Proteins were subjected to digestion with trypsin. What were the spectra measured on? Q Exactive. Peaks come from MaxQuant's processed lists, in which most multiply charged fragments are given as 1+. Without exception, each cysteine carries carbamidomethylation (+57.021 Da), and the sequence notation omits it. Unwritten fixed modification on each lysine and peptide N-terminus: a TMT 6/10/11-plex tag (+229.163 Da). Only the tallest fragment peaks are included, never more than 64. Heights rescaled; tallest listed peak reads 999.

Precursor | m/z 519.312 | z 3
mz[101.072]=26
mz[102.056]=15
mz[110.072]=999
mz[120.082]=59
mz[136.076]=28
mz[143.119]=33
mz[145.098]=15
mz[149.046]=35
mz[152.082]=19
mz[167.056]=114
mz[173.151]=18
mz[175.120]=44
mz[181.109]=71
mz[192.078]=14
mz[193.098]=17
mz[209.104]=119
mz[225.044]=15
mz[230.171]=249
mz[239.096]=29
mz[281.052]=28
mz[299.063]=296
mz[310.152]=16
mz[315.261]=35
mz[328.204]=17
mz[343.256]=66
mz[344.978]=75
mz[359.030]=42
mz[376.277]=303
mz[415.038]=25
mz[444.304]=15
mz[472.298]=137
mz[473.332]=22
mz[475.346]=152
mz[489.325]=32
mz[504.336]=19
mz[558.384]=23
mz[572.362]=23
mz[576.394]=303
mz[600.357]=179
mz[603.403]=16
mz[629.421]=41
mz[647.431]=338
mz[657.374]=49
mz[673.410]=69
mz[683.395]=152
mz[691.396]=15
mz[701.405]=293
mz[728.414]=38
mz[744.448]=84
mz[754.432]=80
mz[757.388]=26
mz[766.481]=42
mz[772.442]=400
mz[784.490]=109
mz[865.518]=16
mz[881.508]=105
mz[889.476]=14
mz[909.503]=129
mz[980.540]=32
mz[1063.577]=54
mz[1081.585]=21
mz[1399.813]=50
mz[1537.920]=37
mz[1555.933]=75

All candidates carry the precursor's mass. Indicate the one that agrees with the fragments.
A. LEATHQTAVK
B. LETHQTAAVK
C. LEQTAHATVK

LEQTAHATVK, choice C.

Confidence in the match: confident, 99%
Marked peaks:
imm(H): 110.072
b5: 772.442
y4: 647.431
y1: 376.277
y3: 576.394
b4: 701.405
intact tag: 230.171
b3: 600.357
y2: 475.346
b4-H2O: 683.395
b2: 472.298
b6: 909.503
int(AH): 209.104
y5: 784.490
a6: 881.508
a5: 744.448
b5-H2O: 754.432
precursor: 1555.933
int(AH-CO): 181.109
a4: 673.410
b1: 343.256
b8-H2O: 1063.577
y5-H2O: 766.481
y4-H2O: 629.421
a1: 315.261
b7: 980.540
imm(Q): 101.072
a3: 572.362
y3-H2O: 558.384
b8: 1081.585
int(TAH): 310.152
imm(E): 102.056
a2: 444.304